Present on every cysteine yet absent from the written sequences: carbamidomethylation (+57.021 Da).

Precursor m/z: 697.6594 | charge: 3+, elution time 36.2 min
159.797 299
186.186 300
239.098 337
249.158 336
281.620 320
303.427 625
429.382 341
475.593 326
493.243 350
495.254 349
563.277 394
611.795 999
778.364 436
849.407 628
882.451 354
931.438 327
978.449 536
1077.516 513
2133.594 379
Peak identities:
563.28,y5
778.36,y7
849.41,y8
978.45,y9
1077.52,y10
Proposed sequence: TKEM[+15.9949]LEHEVEASQTEGTR
Confidence in the match: 90%
Next best: none
Mods: oxidation on M4
Formula: C84H139N25O35S
Mass error: -1.1 ppm
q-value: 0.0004
Source protein: 6-phospho-beta-glucosidase (BATR1942_17235, A0ABM5M2X5)
Protein positions: 263-280
Organism: Bacillus atrophaeus
Order not fixed by the main ion series: T1-E8, S12-Q13, T14-R18

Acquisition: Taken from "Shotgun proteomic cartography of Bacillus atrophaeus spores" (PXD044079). The origin of the sample is Bacillus atrophaeus ATCC 9372. The sample: strain: ATCC 9372; material: spores; extract: SDS-PAGE single band, trypsin digest. Protease for the digest: trypsin. Data were collected on Q Exactive HF.